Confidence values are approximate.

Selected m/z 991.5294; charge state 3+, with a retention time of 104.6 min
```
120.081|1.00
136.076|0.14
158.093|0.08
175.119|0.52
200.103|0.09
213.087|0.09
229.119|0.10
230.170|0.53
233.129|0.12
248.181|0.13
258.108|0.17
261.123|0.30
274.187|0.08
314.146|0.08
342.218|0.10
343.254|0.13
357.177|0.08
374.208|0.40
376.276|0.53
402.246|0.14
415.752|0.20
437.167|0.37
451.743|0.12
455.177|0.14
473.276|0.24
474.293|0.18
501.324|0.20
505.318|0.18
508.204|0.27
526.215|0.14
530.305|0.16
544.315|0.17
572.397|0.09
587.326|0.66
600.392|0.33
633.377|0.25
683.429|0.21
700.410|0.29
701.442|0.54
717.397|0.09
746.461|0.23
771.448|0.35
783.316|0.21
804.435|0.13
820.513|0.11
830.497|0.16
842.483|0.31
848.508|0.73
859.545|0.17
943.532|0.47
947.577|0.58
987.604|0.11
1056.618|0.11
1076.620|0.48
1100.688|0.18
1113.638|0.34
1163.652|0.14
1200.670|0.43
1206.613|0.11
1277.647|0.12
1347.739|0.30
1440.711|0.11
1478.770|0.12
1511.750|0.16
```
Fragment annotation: 175.12 y1; 274.19 y2; 402.25 y4; 530.31 y6; 587.33 y7; 700.41 y8; 771.45 y9; 842.48 y10; 943.53 y11; 1056.62 y12; 1113.64 y13; 1200.67 y14; 1347.74 y15; 343.25 b1; 501.32 b3; 600.39 b4; 701.44 b5; 848.51 b6; 947.58 b7; 1076.62 b8; 1163.65 b9; 1478.77 b14; 158.09 y1-NH3; 683.43 b5-H2O; 830.50 b6-H2O; 572.40 a4; 820.51 a6; 200.10 internal-AGA; 229.12 internal-VE; 120.08 imm. F; 230.17 whole tag
Assignment: [TMT6plex]-LGTVTFVESSGGGGFFSGLTAALGGAGAVR [firm, 99%]
Modified residues: a TMT 6/10/11-plex tag on the N-terminus
Error: +1.9 ppm
Bonds covered: 22 of 29
Source protein: Phycobiliprotein ApcE (apcE, P28035)
Neutral mass: 2971.566 Da

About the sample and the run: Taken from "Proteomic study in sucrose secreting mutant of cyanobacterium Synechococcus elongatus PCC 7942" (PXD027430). Taxonomy: Synechococcus elongatus PCC 7942 = FACHB-805. Proteomic analysis of a Synechococcus elongatus PCC 7942 strain engineered for inducible sucrose secretion, to see how sucrose export changes the proteome. Samples were TMT-labelled and pooled, so the single run holds several conditions mixed together. The sample: strain: PCC 7942. The proteins were cleaved with trypsin. Recorded on Q Exactive HF.